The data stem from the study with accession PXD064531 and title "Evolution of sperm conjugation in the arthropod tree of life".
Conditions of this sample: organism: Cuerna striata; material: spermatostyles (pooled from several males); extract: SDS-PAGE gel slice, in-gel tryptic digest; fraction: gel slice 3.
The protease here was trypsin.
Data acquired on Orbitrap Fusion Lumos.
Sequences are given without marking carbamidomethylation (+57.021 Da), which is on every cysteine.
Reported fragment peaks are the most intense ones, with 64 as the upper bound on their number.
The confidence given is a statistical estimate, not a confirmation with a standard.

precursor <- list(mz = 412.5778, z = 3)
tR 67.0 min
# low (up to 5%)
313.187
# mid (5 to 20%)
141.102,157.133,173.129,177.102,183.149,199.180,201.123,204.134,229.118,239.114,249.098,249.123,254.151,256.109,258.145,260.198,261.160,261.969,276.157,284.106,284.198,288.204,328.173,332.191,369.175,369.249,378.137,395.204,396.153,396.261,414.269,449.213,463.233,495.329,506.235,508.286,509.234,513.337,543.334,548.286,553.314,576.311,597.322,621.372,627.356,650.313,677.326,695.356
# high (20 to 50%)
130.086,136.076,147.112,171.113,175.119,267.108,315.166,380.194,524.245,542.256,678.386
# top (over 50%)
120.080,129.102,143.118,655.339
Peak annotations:
mz,ion
147.11,y1 +K
204.13,y2 +G
332.19,y3 +Q
463.23,y4 +M
576.31,y5 +L
414.27,b4
513.34,b5 +V
129.10,y1-H2O
130.09,y1-NH3
315.17,y3-NH3
396.26,b4-H2O
495.33,b5-H2O
508.29,b9-NH3++
120.08,Imm-F
Rank 1: KLATVFLMQGK, probability 99%
Modifications: none
Mass error: +0.7 ppm
Explained intensity: 30%
Backbone bonds with an ion: 7 of 10
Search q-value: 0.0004
Protein: Tetratricopeptide repeat protein 29 (g.19467, A0A1B6EWT9)
Residues: 396-406
Observed mass: 1234.712 Da